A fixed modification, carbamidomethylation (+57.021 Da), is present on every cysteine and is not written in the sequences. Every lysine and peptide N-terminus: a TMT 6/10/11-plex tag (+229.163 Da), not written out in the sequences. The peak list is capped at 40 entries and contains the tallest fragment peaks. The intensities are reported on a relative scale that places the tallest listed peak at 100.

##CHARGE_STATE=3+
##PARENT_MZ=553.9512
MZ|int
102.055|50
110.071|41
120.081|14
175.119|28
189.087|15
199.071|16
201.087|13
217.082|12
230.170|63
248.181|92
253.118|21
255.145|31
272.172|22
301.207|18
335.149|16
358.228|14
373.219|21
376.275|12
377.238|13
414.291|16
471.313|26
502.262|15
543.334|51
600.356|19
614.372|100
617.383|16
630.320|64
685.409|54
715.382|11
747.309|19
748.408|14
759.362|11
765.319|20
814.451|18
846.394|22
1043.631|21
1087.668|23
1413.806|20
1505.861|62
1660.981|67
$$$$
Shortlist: {"ALEAAESEGAETPR": 0.99}
Modifications: only the fixed ones | Molecular formula: C66[13C]4H115N18[15N]O27 | Monoisotopic mass: 1658.8314 Da | Matched intensity: 49% | Bonds covered: 12 of 13 | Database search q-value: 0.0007 | Protein: V-set and immunoglobulin domain-containing protein 10-like (VSIG10L, Q86VR7) | Organism: Homo sapiens | Precursor neutral mass: 1658.832 Da
Marked peaks: 102.055 is immonium E, 175.119 is y1, 230.170 is intact tag, 255.145 is y2-NH3, 272.172 is y2, 301.207 is b1, 373.219 is y3, 414.291 is b2, 502.262 is y4, 543.334 is b3, 614.372 is b4, 630.320 is y6, 685.409 is b5, 759.362 is y7, 814.451 is b6, 846.394 is y8

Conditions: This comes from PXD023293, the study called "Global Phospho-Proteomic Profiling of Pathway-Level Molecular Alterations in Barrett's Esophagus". The origin of the sample is Homo sapiens. Sample details: material: esophageal biopsy; multiplexed: Barrett's esophagus, paired adjacent normal and non-Barrett's control biopsies. Proteolysis was carried out with trypsin. Spectra from Q Exactive HF-X. Fragments with a clear isotope pattern were recalculated as singly charged ions.